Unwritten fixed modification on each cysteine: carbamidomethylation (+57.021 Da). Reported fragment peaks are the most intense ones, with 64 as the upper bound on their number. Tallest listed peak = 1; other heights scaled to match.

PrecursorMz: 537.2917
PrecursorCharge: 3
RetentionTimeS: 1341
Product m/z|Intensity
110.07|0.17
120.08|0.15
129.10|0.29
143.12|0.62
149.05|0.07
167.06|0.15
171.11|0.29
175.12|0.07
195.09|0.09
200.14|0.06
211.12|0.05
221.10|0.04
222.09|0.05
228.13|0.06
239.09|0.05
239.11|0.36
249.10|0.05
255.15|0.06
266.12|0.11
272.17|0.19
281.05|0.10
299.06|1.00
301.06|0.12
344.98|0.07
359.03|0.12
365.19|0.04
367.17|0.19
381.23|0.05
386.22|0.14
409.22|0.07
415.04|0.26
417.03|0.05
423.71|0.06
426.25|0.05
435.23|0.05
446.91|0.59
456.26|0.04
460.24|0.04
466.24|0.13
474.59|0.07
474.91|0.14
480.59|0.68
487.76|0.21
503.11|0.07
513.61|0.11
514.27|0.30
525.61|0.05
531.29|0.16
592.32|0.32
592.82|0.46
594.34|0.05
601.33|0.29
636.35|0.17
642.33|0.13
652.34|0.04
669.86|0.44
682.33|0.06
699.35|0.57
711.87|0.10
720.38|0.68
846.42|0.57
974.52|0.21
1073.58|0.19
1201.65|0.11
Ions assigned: 175.12 = y1; 272.17 = y2; 386.22 = y3; 514.27 = y4; 642.33 = y5; 699.35 = y6; 846.42 = y7; 423.71 = y7 2+; 974.52 = y8; 487.76 = y8 2+; 1073.58 = y9; 1201.65 = y10; 601.33 = y10 2+; 446.91 = y11 3+; 720.38 = y12 2+; 480.59 = y12 3+; 513.61 = y13 3+; 171.11 = b2; 409.22 = b4; 636.35 = b6; 456.26 = b8 2+; 669.86 = b12 2+; 255.15 = y2-NH3; 682.33 = y6-NH3; 592.82 = y10-NH3 2+; 711.87 = y12-NH3 2+; 143.12 = a2; 381.23 = a4; 531.29 = p-H2O 3+; 200.14 = int(QV-CO); 211.12 = int(TH-CO); 221.10 = int(TH-H2O); 228.13 = int(QV); 239.11 = int(TH); 266.12 = int(HQ); 365.19 = int(HQV); 367.17 = int(THQ); 466.24 = int(VTHQ); 110.07 = immonium H; 120.08 = immonium F
Candidate peptides:
* AVTHQVKFGQQNPR	0.99
Modified residues: none
Molecular formula: C70H112N24O20
Source protein: Zinc finger CCCH domain-containing protein 15 (ZC3H15, Q8WU90)
Location: 45-58
Taxon: Homo sapiens

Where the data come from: This one is from Homo sapiens. Digestion was done with trypsin. Method used for fragmentation: HCD.